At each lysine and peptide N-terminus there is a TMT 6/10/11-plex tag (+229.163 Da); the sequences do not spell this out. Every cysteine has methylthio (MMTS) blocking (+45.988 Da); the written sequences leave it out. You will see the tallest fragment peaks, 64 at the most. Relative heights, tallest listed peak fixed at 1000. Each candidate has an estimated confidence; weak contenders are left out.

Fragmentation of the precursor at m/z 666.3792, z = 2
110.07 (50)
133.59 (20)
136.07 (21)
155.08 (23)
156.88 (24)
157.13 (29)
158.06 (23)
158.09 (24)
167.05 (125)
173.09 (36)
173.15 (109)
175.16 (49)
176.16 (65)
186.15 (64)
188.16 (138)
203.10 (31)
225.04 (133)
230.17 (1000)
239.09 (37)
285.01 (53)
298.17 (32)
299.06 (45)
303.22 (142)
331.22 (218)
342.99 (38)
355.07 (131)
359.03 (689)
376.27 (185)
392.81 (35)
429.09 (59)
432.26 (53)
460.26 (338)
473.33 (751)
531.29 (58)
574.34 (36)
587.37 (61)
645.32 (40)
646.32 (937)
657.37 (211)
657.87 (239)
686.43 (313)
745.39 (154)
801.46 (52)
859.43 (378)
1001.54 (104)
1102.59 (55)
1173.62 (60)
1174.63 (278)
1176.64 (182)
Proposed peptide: TEADVNPK
Estimated probability: 0.99
PTMs: only the fixed ones
Elemental formula: C52[13C]8H100N12[15N]2O19
Monoisotopic mass: 1330.7498 Da
Matched intensity: 65%
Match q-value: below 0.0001
Residues whose order the peaks leave open: none
Assigned peaks:
m/z 230.17: tag ion
m/z 303.22: a1
m/z 331.22: b1
m/z 376.27: y1
m/z 432.26: a2
m/z 460.26: b2
m/z 473.33: y2
m/z 531.29: b3
m/z 587.37: y3
m/z 646.32: b4
m/z 657.37: precursor-H2O^2
m/z 657.87: precursor-NH3^2
m/z 686.43: y4
m/z 745.39: b5
m/z 801.46: y5
m/z 859.43: b6
m/z 1001.54: y7

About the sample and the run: The study covers Mus musculus and Rattus norvegicus. The proteins had been digested by trypsin. Measurements were performed with Q Exactive HF as the instrument.